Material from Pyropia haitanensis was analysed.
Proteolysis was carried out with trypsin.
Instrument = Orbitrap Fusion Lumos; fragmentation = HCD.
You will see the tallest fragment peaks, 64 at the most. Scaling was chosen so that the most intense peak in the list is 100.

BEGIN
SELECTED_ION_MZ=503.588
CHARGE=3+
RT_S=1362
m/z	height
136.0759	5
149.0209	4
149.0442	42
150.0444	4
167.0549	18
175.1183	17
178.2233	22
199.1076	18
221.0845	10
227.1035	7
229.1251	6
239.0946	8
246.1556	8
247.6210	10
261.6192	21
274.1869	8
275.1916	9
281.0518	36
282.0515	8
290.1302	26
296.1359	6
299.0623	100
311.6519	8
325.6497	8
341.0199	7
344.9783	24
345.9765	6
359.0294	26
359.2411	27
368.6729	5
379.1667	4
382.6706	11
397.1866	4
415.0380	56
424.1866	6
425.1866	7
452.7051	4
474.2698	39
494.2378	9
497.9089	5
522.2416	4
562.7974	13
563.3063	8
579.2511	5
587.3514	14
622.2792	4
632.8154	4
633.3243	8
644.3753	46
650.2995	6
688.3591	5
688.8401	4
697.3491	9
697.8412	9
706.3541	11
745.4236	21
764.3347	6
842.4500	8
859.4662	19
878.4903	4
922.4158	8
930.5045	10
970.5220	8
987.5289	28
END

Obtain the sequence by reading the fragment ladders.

The precursor at m/z 503.588 with charge 3+ has a neutral mass of 1507.742 Da.

Here is the y series, read from the C-terminus and starting from water plus a proton (19.018):
y1 175.1183: +156.1005 = R
y2 246.1556: +71.0373 = A
y3 359.2411: +113.0855 = L/I
y4 474.2698: +115.0287 = D
y5 587.3514: +113.0816 = L/I
y6 644.3753: +57.0239 = G
y7 745.4236: +101.0483 = T
y8 859.4662: +114.0426 = N
y9 930.5045: +71.0383 = A
y10 987.5289: +57.0244 = G
Going from the last y ion to the whole peptide (MH+): 521.22 = a gap (residues unknown)

b ladder, starting at 1.007 for a proton, read from the N-terminus:
b2 227.1035: +226.0962 = possibly E + P
b ion 579.2511: +352.1476 = a gap (residues unknown)
b ion 650.2995: +71.0484 = A
b ion 764.3347: +114.0352 = N
b ion 922.4158: +158.0811 = possibly A + S, or G + T

Given the precursor mass, the b ion at 227.1035 and the y ion at 987.5289 break bonds that are 295.12 apart: a gap (residues unknown)

These singly charged ions give only part of the sequence: <226.0962><295.12>GANTGLDLAR. Each L may be isoleucine.

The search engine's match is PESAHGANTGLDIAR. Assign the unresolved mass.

226.0962 = PE (calculated 226.095)
295.12 = SAH (calculated 295.128)
Its calculated mass is 1507.738 Da, and the precursor gives 1507.742.

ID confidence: 99%
Labelled peaks: y1 +R 175.1183, y2 +A 246.1556, y3 +I 359.2411, y4 +D 474.2698, y5 +L 587.3514, y6 +G 644.3753, y7 +T 745.4236, y8 +N 859.4662, y9 +A 930.5045, y10 +G 987.5289, y11++ +H 562.7974, y14++ +ESA 706.3541, b2 +PE 227.1035, b5++ +SAH 261.6192, b6 +G 579.2511, b6++ 290.1302, b7 +A 650.2995, b7++ 325.6497, b8 +N 764.3347, b8++ 382.6706, b10 +TG 922.4158, y8-NH3 842.4500, y13-NH3++ 633.3243, y14-H2O++ 697.3491, y14-NH3++ 697.8412, b9-H2O++ 424.1866, b10-H2O++ 452.7051, a2 199.1076, prec-NH3+++ 497.9089, internal SAH 296.1359